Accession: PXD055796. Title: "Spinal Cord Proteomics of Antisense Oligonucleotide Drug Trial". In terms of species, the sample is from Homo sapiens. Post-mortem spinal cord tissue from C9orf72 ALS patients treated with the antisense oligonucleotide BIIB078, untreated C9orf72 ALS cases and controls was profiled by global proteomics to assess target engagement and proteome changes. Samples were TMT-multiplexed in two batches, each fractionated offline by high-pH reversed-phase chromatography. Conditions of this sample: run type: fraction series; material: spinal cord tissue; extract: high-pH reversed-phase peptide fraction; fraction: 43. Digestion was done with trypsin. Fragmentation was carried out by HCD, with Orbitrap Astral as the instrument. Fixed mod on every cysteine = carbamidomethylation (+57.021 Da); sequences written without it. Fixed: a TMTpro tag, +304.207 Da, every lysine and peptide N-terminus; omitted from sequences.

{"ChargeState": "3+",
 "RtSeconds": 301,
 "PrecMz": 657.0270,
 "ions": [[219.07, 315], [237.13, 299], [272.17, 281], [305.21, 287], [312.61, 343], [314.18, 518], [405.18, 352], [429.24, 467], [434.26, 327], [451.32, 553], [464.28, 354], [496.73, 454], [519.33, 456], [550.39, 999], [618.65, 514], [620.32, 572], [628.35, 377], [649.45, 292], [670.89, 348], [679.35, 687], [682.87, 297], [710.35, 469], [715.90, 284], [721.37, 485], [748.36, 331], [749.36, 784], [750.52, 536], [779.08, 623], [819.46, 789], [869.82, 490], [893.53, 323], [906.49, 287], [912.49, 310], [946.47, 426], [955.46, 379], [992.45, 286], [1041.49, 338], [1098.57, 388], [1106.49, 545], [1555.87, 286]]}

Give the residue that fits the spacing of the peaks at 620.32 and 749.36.
The gap is 129.04, which matches glutamate (E), residue mass 129.04.

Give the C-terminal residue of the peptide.
Lysine (K)

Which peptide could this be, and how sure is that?
EADENENITVVK
Estimated confidence: almost certain
Alternative assignments: n/a

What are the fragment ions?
{"y1": 451.32, "y2": 550.39, "y3": 649.45, "b1": 434.26, "b3": 620.32, "b4": 749.36, "b6": 992.45, "b7": 1106.49, "a4": 721.37, "tag ion": 305.21}

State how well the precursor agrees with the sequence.
From the calculated m/z, 657.0293, an error of -3.5 ppm follows.

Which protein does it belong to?
MICOS complex subunit MIC19 (CHCHD3, Q9NX63), residues 13 to 24.

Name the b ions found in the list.
b1, b3, b4, b6 and b7.

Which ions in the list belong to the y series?
y1, y2 and y3.